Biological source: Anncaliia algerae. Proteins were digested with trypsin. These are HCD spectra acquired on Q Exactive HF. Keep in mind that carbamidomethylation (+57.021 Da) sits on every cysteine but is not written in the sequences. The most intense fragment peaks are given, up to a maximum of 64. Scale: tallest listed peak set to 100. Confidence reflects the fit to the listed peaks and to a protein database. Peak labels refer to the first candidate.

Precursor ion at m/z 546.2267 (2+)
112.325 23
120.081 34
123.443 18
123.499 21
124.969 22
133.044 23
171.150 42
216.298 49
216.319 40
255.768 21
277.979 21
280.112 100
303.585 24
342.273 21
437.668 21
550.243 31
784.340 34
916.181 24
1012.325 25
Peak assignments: 550.243 y6+, 784.340 y8+ +SF, 133.044 a1+, 280.112 a2+, 120.081 imm. F
Candidate sequences: {"CFSFDGSSGK": 0.60, "other": 0.40}
Observed mass: 1090.439 Da